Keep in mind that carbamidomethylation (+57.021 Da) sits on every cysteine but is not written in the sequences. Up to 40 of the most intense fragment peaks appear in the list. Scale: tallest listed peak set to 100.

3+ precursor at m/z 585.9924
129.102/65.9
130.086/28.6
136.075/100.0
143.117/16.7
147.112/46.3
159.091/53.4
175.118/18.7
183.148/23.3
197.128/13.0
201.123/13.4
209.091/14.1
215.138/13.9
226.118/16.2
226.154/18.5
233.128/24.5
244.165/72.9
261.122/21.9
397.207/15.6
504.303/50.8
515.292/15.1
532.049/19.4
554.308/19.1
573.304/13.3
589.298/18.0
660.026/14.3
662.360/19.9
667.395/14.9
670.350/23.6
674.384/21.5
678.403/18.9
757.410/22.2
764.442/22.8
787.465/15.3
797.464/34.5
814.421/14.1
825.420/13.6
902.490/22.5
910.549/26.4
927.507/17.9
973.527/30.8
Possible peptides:
  NKQEAVIADLEERLK - 99%
Modified residues: none
Elemental formula: C75H130N22O26
Precursor mass error: +1.5 ppm
Intensity explained: 28%
Backbone bonds with an ion: 7 of 14
Protein's organism: Sparus aurata
Measured neutral mass: 1754.955 Da
Order not fixed by the main ion series: N1-K2, Q3-V6, E11-L14
Peak identities: 147.112 (y1) | 674.384 (y5) | 787.465 (y6) | 902.490 (y7) | 973.527 (y8) | 757.410 (y13++) | 670.350 (b6) | 129.102 (y1-H2O) | 130.086 (y1-NH3) | 226.118 (b2-NH3)
Another precursor seems to contribute: YPLGVHFLPK (2+), giving 244.165 (y2) | 261.122 (b2) | 797.464 (y7) | 814.421 (b7) | 910.549 (y8) | 927.507 (b8)

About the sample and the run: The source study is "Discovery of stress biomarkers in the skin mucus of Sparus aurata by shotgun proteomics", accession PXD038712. The sample comes from Sparus aurata. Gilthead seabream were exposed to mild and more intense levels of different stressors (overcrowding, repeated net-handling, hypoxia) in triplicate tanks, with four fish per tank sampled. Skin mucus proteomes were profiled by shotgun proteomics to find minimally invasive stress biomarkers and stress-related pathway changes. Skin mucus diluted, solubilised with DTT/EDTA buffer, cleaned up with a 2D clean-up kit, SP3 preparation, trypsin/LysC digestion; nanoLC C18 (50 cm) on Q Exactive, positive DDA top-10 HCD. Conditions of this sample: material: skin mucus; treatment: hypoxia. Proteolysis: trypsin. Spectra from Q Exactive.